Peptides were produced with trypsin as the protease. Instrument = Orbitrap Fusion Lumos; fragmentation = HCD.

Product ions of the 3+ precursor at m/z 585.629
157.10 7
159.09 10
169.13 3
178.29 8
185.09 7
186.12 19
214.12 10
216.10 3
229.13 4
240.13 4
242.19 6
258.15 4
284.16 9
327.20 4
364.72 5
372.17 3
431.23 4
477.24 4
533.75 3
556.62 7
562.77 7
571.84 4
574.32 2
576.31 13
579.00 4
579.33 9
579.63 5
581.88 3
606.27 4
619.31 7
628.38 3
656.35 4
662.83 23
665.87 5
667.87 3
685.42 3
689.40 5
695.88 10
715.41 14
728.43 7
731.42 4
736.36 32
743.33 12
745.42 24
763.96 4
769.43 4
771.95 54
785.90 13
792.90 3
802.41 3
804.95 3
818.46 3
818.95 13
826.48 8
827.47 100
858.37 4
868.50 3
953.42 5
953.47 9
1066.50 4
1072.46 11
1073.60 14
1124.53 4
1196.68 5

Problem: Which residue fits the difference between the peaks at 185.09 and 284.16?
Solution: Delta = 99.07; match: valine (V) (residue mass 99.07).

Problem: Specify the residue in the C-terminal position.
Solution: Lysine (K)

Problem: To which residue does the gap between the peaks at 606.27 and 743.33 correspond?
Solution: Difference 137.06, in line with histidine (H) (residue mass 137.06).

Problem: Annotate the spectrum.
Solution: 157.10 [a(2)] | 185.09 [b(2)] | 258.15 [y(2)-NH3] | 284.16 [b(3)] | 372.17 [y(6)(2+)] | 431.23 [b(4)] | 477.24 [y(8)(2+)] | 556.62 [y(15)(3+)] | 562.77 [y(10)(2+)] | 579.63 [precursor-H2O(3+)] | 606.27 [y(5)] | 619.31 [y(11)(2+)] | 662.83 [y(12)(2+)] | 736.36 [y(13)(2+)] | 743.33 [y(6)] | 785.90 [y(14)(2+)] | 802.41 [b(8)] | 953.47 [y(8)] | 1124.53 [y(10)]

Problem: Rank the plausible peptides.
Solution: {"SPVFSLGNPIHDSEQK": 0.99}